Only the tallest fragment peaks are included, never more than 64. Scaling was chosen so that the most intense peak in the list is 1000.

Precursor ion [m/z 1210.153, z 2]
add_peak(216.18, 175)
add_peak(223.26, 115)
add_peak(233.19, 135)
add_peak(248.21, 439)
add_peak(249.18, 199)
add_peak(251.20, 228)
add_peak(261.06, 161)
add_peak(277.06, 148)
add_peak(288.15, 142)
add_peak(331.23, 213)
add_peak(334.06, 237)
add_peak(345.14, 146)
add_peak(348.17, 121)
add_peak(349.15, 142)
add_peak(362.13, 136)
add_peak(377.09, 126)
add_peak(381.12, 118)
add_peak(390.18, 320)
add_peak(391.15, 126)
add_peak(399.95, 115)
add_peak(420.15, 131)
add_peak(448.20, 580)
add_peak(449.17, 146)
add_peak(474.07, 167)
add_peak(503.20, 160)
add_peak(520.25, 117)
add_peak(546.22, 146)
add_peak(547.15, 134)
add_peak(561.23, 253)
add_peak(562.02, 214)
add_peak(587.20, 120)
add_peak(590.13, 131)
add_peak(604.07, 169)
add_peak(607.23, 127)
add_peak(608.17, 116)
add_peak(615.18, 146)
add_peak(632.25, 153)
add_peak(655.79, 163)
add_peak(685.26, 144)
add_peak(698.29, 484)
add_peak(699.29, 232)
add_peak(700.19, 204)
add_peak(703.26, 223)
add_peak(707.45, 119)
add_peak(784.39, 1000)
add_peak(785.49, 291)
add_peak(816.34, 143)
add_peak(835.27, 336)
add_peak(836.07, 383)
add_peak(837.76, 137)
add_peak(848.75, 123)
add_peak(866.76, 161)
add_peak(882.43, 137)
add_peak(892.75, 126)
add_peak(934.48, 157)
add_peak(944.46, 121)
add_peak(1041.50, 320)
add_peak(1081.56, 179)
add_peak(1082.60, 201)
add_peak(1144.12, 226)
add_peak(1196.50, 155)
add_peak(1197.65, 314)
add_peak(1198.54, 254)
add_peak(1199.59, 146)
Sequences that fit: {"SGFGVIAAINEGYVGTVPLNEALK": "strong"}
Modifications: none
Calculated mass: 2418.2795 Da
Intensity explained: 29%
Backbone bonds with an ion: 9 of 23
Neutral mass: 2418.291 Da
Fragment matches: 331.23 y_3, 349.15 b_4, 420.15 a_5, 448.20 b_5, 449.17 b_5 13C, 561.23 b_6, 632.25 b_7, 685.26 b_8-H2O, 703.26 b_8, 784.39 y_7, 785.49 y_7 13C, 816.34 b_9, 1041.50 y_10

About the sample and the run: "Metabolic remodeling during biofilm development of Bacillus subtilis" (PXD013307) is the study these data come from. The biological material was derived from Bacillus subtilis subsp. subtilis NCIB 3610 = ATCC 6051 = DSM 10. Sample details: strain: NCIB 3610; material: pellicle biofilm cells; time: 32 h. The peptides come from proteins digested with trypsin. The experiment used HCD for fragmentation. Fragment m/z values are accurate only to about 0.5.